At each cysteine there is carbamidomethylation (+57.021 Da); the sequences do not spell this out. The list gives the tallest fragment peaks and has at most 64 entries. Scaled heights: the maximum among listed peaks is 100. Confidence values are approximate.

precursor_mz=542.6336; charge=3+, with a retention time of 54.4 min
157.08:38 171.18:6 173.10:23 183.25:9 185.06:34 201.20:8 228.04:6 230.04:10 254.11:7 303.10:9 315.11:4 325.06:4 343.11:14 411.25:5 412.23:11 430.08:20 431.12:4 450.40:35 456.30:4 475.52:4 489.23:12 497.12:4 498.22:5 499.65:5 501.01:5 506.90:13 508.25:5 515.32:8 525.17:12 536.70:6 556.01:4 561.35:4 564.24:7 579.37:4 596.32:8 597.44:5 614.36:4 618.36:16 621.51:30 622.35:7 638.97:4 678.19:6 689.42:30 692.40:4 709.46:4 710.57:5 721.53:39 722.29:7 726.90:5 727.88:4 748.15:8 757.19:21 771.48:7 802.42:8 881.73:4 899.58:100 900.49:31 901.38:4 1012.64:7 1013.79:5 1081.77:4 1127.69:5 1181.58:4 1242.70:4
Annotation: a2 at 157.08, b2 at 185.06, b3-H2O at 254.11, y2 at 303.10, y8++ at 450.40, y4 at 489.23, y9++ at 506.90, y10++ at 564.24, b6 at 614.36, y5 at 618.36, y11++ at 621.51, y6 at 689.42, b7-H2O at 709.46, y13++ at 721.53, y14++ at 757.19, y7 at 802.42, y8 at 899.58, y8 13C at 900.49, y9 at 1012.64, y9 13C at 1013.79, y10 at 1127.69
Best hit: IASINDLPIAEADRK
Chance of being right: 99%
Close rivals: nothing close
Modifications: none
Theoretical neutral mass: 1624.8784 Da
Precursor mass error: +0.3 ppm
Bond coverage: 11 of 14
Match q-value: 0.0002
Measured neutral mass: 1624.879 Da

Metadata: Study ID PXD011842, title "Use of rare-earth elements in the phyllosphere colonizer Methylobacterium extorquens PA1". This sample is of Methylorubrum extorquens PA1 origin. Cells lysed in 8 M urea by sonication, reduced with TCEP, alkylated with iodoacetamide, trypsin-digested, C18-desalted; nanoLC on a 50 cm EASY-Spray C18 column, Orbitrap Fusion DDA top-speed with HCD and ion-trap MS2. Sample details: strain: PA1; material: bacterial cells. Protein cleavage by trypsin. The fragmentation method was HCD, and the measurements were made on Orbitrap Fusion. Fragment masses are of low resolution, good to about 0.5 m/z.